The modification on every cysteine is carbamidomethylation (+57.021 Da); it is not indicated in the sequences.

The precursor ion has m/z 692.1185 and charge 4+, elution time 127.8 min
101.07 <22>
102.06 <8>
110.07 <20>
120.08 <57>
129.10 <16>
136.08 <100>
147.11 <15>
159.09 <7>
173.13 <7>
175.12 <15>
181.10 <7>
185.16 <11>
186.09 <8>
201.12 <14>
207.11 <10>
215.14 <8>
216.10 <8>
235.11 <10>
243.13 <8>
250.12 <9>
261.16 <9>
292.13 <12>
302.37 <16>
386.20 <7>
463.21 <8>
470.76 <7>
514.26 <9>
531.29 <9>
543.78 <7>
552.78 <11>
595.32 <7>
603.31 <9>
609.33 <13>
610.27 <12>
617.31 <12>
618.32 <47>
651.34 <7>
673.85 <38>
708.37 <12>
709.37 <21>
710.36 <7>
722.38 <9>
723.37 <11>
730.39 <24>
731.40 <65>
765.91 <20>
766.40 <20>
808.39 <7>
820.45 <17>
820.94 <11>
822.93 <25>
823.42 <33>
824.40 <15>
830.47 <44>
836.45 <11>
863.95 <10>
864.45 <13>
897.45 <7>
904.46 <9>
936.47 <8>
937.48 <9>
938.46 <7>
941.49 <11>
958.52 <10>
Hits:
1) HPEKEIEQLIELANYQVLSQQQK 0.99
Modifications: none | Bonds covered: 12 of 22 | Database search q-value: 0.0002 | Neutral mass: 2764.445 Da | Stretches of unproven order: H1-L9
Fragment assignments:
imm Q	101.07
imm E	102.06
imm H	110.07
y1-H2O+	129.10
imm Y	136.08
y1+	147.11
internal LS-CO	173.13
internal AN	186.09
internal LS	201.12
internal EI-CO	215.14
internal SQ	216.10
internal EI	243.13
internal YQ	292.13
y3-NH3+	386.20
y8-H2O++	470.76
y4-NH3+	514.26
y4+	531.29
b9-H2O++	543.78
b9++	552.78
b15+++	603.31
b10++	609.33
y5+	618.32
b11++	673.85
b12++	730.39
y6+	731.40
b13++	765.91
b13++ M+1	766.40
b14++	822.93
b14++ M+1	823.42
y7+	830.47
b15++	904.46
y8-NH3+	941.49

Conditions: Species listed for the study: Mus musculus and Rattus norvegicus. enzyme=trypsin. Peptides were fragmented with HCD.